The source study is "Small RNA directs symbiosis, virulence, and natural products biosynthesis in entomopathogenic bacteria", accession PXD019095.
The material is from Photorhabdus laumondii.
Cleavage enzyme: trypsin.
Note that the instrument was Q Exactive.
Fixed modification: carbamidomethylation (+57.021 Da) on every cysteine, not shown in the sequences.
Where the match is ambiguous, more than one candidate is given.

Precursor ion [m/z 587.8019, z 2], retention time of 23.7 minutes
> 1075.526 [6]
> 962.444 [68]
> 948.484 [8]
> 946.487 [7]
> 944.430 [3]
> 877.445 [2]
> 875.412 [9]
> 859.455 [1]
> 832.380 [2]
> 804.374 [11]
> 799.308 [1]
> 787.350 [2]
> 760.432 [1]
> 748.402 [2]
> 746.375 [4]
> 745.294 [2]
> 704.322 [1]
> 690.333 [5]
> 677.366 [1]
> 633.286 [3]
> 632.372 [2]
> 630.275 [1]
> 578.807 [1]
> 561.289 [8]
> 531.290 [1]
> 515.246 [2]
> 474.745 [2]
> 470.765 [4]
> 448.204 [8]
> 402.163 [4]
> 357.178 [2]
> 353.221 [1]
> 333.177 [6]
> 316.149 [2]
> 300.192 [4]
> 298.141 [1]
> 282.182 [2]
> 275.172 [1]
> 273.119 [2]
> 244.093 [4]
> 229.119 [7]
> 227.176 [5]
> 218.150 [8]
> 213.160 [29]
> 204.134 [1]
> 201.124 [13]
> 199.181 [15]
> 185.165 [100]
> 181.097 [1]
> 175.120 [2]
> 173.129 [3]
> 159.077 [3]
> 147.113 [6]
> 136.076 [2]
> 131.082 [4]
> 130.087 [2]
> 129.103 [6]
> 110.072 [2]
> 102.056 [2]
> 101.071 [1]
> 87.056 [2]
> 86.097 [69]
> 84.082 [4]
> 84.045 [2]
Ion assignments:
y1 +K	147.113
y2 +A	218.150
y3 +D	333.177
y4 +D	448.204
y5 +L	561.289
y6 +E	690.333
y7 +N	804.374
y8 +A	875.412
y9 +S	962.444
y10 +I	1075.526
b2 +VI	213.160
b3 +S	300.192
y1-H2O	129.103
y1-NH3	130.087
y2-NH3	201.124
y3-NH3	316.149
y7-NH3	787.350
y9-H2O	944.430
b3-H2O	282.182
b4-H2O	353.221
a2	185.165
internal-SA-CO	131.082
internal-SA	159.077
internal-NE	244.093
internal-SAN	273.119
internal-NEL	357.178
internal-SANE	402.163
E-H2O immonium	84.045
K-NH3 immonium	84.082
L/I immonium	86.097
N immonium	87.056
E immonium	102.056
Plausible peptides:
1) VISANELDDAK: 0.99
PTMs: none; Elemental formula: C49H83N13O20; Theoretical neutral mass: 1173.5877 Da; Precursor mass error: +1.3 ppm; Protein match: Secretion protein HlyD (hlyD, A0A6L9JFD2); Precursor neutral mass: 1173.589 Da
Apparently also in the isolation window: VESLLNDEQK, 2+, precursor 587.80. Ions: b2 229.119, y2 275.172, y5 633.286, y6 746.375, y7 859.455, y8 946.487